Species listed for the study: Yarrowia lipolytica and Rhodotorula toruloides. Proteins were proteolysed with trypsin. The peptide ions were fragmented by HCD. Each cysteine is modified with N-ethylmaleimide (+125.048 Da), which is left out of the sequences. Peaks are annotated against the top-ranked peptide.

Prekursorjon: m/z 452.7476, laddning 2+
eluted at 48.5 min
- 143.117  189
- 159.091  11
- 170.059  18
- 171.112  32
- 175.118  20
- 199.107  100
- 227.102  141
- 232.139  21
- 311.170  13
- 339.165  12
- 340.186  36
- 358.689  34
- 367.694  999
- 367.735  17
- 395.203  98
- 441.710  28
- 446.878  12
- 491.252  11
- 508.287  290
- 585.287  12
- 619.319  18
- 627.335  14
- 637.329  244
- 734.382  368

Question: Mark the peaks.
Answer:
175.118 y1+ +R
232.139 y2+ +G
395.203 y3+ +Y
508.287 y4+ +L
637.329 y5+ +E
734.382 y6+ +P
367.694 y6++
171.112 b2+ +GL
619.319 y5-H2O+
358.689 y6-H2O++
143.117 a2+
199.107 internal PE-CO
227.102 internal PE
340.186 internal LPE

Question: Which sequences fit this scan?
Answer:
#1 GLPELYGR | 99%

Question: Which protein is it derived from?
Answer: acetylglutamate kinase (RHTO0S_01e06678g, A0A061AKB4, Rhodotorula toruloides), residues 690 to 697; it is shared, with other genes numbering 2.

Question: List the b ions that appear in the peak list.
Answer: b2.